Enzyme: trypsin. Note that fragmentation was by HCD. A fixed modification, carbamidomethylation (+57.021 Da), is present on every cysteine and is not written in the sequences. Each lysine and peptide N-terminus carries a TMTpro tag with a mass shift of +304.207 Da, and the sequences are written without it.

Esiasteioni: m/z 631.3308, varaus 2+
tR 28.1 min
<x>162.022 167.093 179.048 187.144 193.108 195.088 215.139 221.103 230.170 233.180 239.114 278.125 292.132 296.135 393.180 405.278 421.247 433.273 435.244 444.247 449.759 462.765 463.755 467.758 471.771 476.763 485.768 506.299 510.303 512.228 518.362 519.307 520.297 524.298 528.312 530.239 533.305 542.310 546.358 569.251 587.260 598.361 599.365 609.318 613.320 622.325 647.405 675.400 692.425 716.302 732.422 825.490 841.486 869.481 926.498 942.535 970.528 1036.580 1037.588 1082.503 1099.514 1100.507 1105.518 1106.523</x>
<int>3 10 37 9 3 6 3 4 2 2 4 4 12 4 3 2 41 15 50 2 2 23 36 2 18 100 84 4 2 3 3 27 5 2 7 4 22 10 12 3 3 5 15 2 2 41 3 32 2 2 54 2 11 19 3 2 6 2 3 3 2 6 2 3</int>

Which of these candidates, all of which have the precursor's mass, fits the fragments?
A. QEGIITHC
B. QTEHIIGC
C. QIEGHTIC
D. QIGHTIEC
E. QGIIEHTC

Candidate C: QIEGHTIC.

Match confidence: near certain, 99%
Marked peaks: 167.093 [int GH-28], 179.048 [y1], 187.144 [int TI-28], 195.088 [int GH], 215.139 [int TI], 221.103 [int HT-18], 239.114 [int HT], 278.125 [int GHT-18], 292.132 [y2], 296.135 [int GHT], 393.180 [y3], 405.278 [a1], 433.273 [b1], 435.244 [b5^2], 476.763 [b6-18^2], 485.768 [b6^2], 512.228 [y4-18], 518.362 [a2], 530.239 [y4], 533.305 [b7-18^2], 542.310 [b7^2], 546.358 [b2], 569.251 [y5-18], 587.260 [y5], 622.325 [precursor-18^2], 647.405 [a3], 675.400 [b3], 716.302 [y6], 732.422 [b4], 841.486 [a5], 869.481 [b5], 942.535 [a6], 970.528 [b6]